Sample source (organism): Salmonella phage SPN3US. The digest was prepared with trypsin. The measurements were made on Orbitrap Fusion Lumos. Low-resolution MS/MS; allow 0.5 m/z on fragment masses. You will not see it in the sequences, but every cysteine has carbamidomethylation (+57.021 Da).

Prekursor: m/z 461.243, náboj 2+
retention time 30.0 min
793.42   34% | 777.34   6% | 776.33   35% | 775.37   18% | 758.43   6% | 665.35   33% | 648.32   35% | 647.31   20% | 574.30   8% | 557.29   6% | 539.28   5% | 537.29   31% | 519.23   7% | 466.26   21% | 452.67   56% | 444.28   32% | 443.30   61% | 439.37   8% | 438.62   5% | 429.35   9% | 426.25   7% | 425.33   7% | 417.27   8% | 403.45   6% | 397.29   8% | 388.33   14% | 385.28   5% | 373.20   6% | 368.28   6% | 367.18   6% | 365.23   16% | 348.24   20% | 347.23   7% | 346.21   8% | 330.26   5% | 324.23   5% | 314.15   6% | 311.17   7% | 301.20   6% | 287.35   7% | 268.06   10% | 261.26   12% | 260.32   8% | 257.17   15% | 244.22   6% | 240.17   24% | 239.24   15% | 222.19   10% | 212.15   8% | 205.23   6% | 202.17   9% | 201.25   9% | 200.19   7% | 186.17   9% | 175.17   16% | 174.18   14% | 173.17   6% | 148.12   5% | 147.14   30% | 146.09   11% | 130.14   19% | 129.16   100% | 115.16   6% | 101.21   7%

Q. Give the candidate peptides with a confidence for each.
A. {"KQQATW[+31.9898]K": "90%"}

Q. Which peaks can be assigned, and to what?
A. 101.21 is a1, 129.16 is y1-H2O, 147.14 is y1, 239.24 is b2-H2O, 240.17 is b2-NH3, 257.17 is b2, 260.32 is y4-H2O^2+, 348.24 is y2-NH3, 365.23 is y2, 367.18 is b3-H2O, 368.28 is b3-NH3, 385.28 is b3, 388.33 is b6^2+ or y6-H2O^2+, 397.29 is y6^2+, 452.67 is precursor-H2O^2+, 466.26 is y3, 519.23 is y4-H2O, 537.29 is y4, 539.28 is b5-H2O, 557.29 is b5, 647.31 is y5-H2O, 648.32 is y5-NH3, 665.35 is y5, 758.43 is b6-NH3, 775.37 is b6, 776.33 is y6-NH3, 777.34 is y6-NH3 isotope, 793.42 is y6

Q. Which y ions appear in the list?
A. y1, y2, y3, y4, y5 and y6.

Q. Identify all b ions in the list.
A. b2, b3, b5 and b6.

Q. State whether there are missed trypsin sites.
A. Yes; the enzyme missed 1, after K1.